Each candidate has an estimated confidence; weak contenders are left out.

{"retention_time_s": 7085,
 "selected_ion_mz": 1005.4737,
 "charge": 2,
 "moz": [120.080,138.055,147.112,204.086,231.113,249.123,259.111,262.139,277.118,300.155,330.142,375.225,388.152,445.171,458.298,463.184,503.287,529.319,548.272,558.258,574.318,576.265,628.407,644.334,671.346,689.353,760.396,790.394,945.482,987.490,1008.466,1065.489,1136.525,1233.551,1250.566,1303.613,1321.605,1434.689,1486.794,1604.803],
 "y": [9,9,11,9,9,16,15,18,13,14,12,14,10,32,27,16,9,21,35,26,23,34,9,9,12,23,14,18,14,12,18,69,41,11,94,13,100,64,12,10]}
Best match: EFEGLLANAGSMTDAQIDK - 0.99
Mods: none | Calculated mass: 2008.9412 Da | Intensity explained: 87% | Taxon: Heligmosomoides polygyrus | Observed mass: 2008.933 Da
Identified fragments: 147.112 y1, 262.139 y2, 375.225 y3, 503.287 y4, 574.318 y5, 790.394 y7, 1008.466 y9, 1065.489 y10, 1136.525 y11, 1250.566 y12, 1434.689 y14, 1604.803 y16, 277.118 b2, 463.184 b4, 576.265 b5, 689.353 b6, 760.396 b7, 945.482 b9, 1321.605 b13, 1233.551 y12-NH3, 259.111 b2-H2O, 388.152 b3-H2O, 445.171 b4-H2O, 558.258 b5-H2O, 671.346 b6-H2O, 1303.613 b13-H2O, 249.123 a2, 548.272 a5, 300.155 internal EGL, 330.142 internal NAGS, 120.080 immonium F

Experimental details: This one is from Heligmosomoides polygyrus bakeri. Sample conditions: material: excretory-secretory products; time: L4 stage (6 days post infection). The peptides result from digestion with trypsin. Measurements were performed with LTQ Orbitrap Elite as the instrument.